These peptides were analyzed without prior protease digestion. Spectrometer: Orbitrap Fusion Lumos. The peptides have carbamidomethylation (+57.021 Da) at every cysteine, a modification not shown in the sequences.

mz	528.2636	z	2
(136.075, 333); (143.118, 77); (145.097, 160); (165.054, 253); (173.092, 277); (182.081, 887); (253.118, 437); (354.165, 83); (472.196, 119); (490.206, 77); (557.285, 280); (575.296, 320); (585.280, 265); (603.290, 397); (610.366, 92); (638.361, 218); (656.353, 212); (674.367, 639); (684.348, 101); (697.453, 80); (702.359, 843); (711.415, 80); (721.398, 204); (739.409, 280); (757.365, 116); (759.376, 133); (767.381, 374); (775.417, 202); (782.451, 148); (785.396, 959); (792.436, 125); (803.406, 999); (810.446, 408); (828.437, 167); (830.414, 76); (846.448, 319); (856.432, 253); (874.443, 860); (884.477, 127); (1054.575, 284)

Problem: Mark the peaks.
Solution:
y1 +Y 182.08
y2 +A 253.12
y3 +T 354.17
b4 490.21
b5 +I 603.29
b6 +V 702.36
b7 +T 803.41
b8 +A 874.44
b4-H2O 472.20
b5-H2O 585.28
b6-CH4SO 638.36
b6-H2O 684.35
b7-CH4SO 739.41
b7-H2O 785.40
b8-CH4SO 810.45
b8-H2O 856.43
a5 575.30
a6 674.37
a8 846.45
TA-CO internal 145.10
TA internal 173.09
imm(Y) 136.08

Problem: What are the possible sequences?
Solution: EGRM(ox)IVTAY
Confidence in the match: high, 99%

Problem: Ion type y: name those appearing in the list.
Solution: y1, y2 and y3.